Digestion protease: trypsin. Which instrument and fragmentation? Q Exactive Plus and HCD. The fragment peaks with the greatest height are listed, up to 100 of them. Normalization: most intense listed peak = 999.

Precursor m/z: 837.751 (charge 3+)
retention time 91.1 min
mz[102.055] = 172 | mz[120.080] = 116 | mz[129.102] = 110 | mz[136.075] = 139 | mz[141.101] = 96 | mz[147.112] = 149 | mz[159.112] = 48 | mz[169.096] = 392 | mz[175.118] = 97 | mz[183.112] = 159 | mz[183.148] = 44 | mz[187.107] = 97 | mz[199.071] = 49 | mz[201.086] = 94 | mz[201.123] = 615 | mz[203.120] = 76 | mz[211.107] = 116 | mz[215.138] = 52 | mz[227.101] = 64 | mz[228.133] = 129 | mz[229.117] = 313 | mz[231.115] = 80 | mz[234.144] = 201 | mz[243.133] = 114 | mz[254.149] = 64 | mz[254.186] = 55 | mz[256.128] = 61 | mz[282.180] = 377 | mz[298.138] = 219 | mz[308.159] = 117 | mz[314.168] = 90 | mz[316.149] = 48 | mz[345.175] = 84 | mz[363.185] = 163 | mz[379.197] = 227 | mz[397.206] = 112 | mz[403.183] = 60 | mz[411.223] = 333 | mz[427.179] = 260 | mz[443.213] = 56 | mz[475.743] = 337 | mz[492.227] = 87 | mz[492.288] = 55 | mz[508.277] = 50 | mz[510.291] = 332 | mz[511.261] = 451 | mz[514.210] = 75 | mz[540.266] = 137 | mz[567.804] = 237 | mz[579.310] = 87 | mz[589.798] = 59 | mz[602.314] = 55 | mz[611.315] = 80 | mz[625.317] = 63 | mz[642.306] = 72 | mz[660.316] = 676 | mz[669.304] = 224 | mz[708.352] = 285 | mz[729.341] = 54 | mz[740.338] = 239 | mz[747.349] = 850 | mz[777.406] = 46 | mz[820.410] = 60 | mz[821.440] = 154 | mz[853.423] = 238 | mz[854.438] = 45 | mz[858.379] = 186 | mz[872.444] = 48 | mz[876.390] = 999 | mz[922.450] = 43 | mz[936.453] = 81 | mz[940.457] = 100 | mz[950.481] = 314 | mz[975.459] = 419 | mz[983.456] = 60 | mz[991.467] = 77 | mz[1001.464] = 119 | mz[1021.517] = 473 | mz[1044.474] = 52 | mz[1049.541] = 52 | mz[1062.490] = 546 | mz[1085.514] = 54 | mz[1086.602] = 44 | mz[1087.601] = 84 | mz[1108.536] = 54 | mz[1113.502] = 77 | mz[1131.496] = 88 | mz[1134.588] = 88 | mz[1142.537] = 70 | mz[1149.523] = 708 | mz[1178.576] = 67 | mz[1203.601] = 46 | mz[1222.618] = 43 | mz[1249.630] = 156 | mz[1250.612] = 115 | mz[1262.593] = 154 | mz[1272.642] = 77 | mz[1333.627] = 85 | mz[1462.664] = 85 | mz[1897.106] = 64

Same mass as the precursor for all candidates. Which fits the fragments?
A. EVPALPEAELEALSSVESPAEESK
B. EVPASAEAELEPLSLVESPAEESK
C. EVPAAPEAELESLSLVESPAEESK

Answer: A

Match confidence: firm
Peak labels: 102.06 a1 | 129.10 y1-H2O | 141.10 int PA-CO | 147.11 y1 | 159.11 int SV-CO | 169.10 int PA | 187.11 int SV | 201.09 int EA | 201.12 a2 | 211.11 b2-H2O | 215.14 int EL-CO | 227.10 int PE | 229.12 b2 | 234.14 y2 | 243.13 int EL | 256.13 int SPA | 282.18 int PAL | 298.14 int PEA | 308.16 b3-H2O | 314.17 int AEL | 316.15 int SVE | 345.18 y3-H2O | 363.19 y3 | 379.20 b4-H2O | 397.21 b4 | 403.18 int SSVE | 411.22 int ALPE | 427.18 int PEAE | 443.21 int EAEL | 492.23 y4 | 508.28 int PALPE | 510.29 b5 | 514.21 int PAEES | 540.27 int PEAEL | 579.31 int PALPEA | 642.31 y6-H2O | 660.32 y6 | 669.30 int PEAELE | 729.34 y7-H2O | 747.35 y7 | 858.38 y8-H2O | 876.39 y8 | 936.45 b9 | 975.46 y9 | 1001.46 y19++ | 1044.47 y10-H2O | 1049.54 b10 | 1062.49 y10 | 1149.52 y11 | 1178.58 b11 | 1249.63 b12 | 1262.59 y12 | 1333.63 y13